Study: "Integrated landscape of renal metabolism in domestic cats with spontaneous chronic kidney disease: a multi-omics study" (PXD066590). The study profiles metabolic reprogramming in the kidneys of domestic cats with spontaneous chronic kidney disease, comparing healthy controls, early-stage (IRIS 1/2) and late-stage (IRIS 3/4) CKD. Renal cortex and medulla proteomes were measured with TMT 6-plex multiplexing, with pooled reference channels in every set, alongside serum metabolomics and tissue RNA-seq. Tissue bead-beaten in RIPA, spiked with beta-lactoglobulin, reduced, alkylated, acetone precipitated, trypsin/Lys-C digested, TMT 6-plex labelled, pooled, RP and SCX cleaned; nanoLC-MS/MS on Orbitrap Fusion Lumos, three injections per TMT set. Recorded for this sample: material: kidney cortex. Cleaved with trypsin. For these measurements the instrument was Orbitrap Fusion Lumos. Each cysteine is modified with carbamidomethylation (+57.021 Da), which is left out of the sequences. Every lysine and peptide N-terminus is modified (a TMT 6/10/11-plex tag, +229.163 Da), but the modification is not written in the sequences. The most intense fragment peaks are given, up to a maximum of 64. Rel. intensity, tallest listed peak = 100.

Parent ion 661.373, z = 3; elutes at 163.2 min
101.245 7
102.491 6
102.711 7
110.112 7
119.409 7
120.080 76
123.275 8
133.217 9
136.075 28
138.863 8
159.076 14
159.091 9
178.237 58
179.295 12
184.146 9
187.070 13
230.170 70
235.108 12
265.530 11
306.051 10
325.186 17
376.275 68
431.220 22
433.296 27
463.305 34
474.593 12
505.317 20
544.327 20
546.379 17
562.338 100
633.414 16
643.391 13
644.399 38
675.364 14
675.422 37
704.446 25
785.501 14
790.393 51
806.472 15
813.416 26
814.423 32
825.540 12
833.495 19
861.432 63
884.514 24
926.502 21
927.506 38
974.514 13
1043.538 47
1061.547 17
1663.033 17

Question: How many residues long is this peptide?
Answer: Residues: 14.

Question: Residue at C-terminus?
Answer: The residue is lysine (K).

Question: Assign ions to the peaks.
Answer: 120.080: Imm-F; 159.076: int(DA-CO); 187.070: int(DA); 230.170: tag ion; 235.108: int(SF); 376.275: y1; 505.317: y2; 544.327: b3; 562.338: y3; 675.364: b4; 675.422: y4; 790.393: b5; 861.432: b6; 974.514: b7; 1043.538: b8-H2O; 1061.547: b8

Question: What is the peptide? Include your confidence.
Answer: SNLMDAISFVLGEK, 0.99

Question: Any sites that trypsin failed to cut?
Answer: No, none.

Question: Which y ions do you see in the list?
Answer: y1, y2, y3 and y4.

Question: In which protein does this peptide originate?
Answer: Structural maintenance of chromosomes protein (SMC1A, A0ABI7W7H7), residues 67 to 80.